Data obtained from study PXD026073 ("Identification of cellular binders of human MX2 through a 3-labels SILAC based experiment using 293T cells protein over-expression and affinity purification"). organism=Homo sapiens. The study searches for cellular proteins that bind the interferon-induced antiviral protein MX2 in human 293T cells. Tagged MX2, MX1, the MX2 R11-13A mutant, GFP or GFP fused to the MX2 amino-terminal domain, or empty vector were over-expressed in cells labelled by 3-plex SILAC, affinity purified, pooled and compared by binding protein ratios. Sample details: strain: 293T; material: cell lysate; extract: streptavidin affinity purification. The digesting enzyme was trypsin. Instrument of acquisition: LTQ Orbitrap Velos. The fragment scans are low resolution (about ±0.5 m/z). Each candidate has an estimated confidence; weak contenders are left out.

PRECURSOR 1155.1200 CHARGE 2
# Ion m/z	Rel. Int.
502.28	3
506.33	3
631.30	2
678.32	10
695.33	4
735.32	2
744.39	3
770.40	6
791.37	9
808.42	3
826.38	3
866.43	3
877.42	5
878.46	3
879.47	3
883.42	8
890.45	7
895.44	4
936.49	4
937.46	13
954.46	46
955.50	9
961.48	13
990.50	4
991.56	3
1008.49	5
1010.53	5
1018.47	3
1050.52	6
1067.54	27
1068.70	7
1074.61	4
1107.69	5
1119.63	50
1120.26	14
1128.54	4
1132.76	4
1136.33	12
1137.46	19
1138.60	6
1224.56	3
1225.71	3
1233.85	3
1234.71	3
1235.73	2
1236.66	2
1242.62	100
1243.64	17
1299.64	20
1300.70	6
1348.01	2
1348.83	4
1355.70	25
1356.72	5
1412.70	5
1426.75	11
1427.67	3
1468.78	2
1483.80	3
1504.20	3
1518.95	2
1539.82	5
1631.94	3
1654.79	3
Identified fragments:
y5	506.33
y7	678.32
y8	791.37
y9	890.45
y10	961.48
y11	1074.61
y13	1242.62
y14	1355.70
y15	1426.75
y16	1539.82
y17	1654.79
b8	883.42
b9	954.46
b10	1067.54
b13	1348.83
b15	1518.95
b16	1631.94
y12-NH3	1128.54
y13-H2O	1224.56
y13-NH3	1225.71
b8-NH3	866.43
b9-H2O	936.49
b9-NH3	937.46
b10-NH3	1050.52
b9 M+1	955.50
b10 M+1	1068.70
y13 M+1	1243.64
y14 M+1	1356.72
y15 M+1	1427.67
Call: [Carbamidomethyl]-ALGVEQDLALPAIAVIGDQSSGK
Probability correct: 35%
Next best: ALGVE[Carbamidomethyl]QDLALPAIAVIGDQSSGK, probability 30%; ALGVEQD[Carbamidomethyl]LALPAIAVIGDQSSGK, probability 5%
Positional isomers that this scan does not fully resolve.
Observed mass: 2308.225 Da